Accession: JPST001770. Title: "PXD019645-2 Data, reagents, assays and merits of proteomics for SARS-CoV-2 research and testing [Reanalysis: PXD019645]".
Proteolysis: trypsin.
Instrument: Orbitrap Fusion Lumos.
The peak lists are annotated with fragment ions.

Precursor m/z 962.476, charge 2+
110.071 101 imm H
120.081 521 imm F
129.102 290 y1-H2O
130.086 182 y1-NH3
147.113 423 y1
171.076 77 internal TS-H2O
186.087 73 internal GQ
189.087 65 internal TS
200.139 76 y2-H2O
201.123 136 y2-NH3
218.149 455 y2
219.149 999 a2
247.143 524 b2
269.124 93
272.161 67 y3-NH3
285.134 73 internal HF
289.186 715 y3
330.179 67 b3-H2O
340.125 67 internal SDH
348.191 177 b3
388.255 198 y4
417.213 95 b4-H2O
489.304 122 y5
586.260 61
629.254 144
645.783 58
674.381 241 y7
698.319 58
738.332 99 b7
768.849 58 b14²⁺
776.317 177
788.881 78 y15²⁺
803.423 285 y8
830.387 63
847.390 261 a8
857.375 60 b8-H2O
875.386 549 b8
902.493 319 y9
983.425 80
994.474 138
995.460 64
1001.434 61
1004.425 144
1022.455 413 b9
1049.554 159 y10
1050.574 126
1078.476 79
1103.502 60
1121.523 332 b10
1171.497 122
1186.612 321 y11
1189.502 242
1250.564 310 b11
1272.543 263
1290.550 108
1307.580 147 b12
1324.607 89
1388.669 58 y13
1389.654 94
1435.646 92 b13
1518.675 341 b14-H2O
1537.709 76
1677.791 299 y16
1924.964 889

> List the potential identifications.
1) FVTSTSDHFVEGQTVAAK	0.99

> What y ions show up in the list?
y1, y2, y3, y4, y5, y7, y8, y9, y10, y11, y13, y15 and y16.

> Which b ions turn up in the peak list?
b2, b3, b7, b8, b9, b10, b11, b12, b13 and b14.

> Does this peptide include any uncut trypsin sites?
No missed cleavages.